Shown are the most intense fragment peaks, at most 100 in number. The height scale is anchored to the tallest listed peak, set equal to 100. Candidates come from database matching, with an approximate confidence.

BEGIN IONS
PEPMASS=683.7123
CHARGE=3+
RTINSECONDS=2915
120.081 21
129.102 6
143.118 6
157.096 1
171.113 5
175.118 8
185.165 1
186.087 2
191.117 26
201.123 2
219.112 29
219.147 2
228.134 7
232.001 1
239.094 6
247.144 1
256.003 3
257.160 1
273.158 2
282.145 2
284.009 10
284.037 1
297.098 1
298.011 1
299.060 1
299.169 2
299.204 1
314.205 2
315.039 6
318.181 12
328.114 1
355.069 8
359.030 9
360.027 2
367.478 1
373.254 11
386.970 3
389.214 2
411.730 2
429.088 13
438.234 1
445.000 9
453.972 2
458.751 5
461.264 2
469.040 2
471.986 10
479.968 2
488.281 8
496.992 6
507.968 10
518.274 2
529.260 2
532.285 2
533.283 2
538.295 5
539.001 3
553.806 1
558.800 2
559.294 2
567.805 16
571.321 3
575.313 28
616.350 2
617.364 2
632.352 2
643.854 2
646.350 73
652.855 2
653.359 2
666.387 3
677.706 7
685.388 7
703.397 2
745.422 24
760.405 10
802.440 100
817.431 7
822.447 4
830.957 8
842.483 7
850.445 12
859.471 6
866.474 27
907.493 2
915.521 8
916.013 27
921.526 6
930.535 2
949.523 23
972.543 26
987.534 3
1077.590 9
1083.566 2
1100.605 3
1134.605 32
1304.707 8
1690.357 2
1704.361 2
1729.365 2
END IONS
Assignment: AFVAARSFVQGLGVASDVVR
Est. probability: 99%
Modifications: none | Calculated monoisotopic mass: 2048.1167 Da | Bonds covered: 15 of 19 | Protein match: Glypican-1 (GPC1, P35052) | Taxon: Homo sapiens | Order taken from the database: A1-F2, A5-R6, S7-F8
Identified fragments: y1 = 175.118, y3 = 373.254, y4 = 488.281, y5 = 575.313, y6 = 646.350, y7 = 745.422, y8 = 802.440, y9 = 915.521, y10 = 972.543, y11 = 1100.605, y16 2+ = 830.957, y17 2+ = 866.474, y18 2+ = 916.013, b2 = 219.112, b3 = 318.181, b4 = 389.214, b6 = 616.350, b8 = 850.445, b9 = 949.523, b10 = 1077.590, b11 = 1134.605, b11 2+ = 567.805, b13 = 1304.707, b13 2+ = 652.855, y2-NH3 = 257.160, y11-NH3 = 1083.566, y16-NH3 2+ = 822.447, y18-NH3 2+ = 907.493, b11-H2O 2+ = 558.800, b11-NH3 2+ = 559.294, b13-H2O 2+ = 643.854, a2 = 191.117, a9 = 921.526, p-H2O 3+ = 677.706, int. GV-CO = 129.102, int. VA-CO = 143.118, int. GV = 157.096, int. VA = 171.113, int. QG = 186.087, int. FV-CO = 219.147, int. VQ = 228.134, int. FV = 247.144, int. QGL = 299.169, F immonium = 120.081, b13 2+ 13C = 653.359

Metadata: Organism of origin: Homo sapiens. Enzyme: trypsin. Fragmentation method: HCD.